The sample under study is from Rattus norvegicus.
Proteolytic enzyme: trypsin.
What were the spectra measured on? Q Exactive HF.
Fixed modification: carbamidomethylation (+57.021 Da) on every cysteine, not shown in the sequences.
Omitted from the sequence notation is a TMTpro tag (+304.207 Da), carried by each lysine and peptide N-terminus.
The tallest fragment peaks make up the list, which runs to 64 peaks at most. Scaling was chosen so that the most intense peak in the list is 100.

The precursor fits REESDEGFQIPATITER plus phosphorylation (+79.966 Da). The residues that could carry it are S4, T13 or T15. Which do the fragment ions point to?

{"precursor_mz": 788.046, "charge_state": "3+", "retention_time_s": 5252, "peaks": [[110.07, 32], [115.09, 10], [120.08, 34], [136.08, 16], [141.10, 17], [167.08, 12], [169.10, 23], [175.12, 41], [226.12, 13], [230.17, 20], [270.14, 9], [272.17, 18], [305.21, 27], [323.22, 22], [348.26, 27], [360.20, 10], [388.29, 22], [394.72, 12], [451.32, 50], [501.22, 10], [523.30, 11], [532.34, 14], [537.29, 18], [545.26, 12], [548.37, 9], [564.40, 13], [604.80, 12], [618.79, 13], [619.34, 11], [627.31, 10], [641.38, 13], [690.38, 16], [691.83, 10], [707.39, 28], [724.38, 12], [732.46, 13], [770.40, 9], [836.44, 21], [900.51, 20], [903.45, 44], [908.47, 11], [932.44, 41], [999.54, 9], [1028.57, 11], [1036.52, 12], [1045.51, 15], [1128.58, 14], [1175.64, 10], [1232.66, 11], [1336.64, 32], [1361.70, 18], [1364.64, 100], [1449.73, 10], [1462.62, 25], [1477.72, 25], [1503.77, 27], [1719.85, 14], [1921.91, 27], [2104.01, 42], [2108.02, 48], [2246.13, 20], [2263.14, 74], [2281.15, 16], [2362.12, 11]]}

Placement on S4 fits y8 at 900.51, y12 at 1361.70 and b9 at 1462.62; placement on T13 does not. Fits S4, not T15: y8 at 900.51, y12 at 1361.70 and b9 at 1462.62. The modification is assigned to S4: REES[Phospho]DEGFQIPATITER.

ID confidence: confident
Labelled peaks: {"y1": 175.12, "y5": 619.34, "y6": 690.38, "y8": 900.51, "y9": 1028.57, "y10": 1175.64, "y11": 1232.66, "y12": 1361.70, "b3++": 360.20, "b5++": 501.22, "b9": 1462.62, "y7-NH3": 770.40, "b4-H3PO4++": 394.72, "b5-H3PO4": 903.45, "b7-H3PO4++": 545.26, "b8-H3PO4++": 618.79, "b9-H3PO4": 1364.64, "b10-H3PO4": 1477.72, "b16-H3PO4++": 1045.51, "parent": 2362.12, "int(PAT)": 270.14, "imm. F": 120.08, "cleaved tag": 305.21}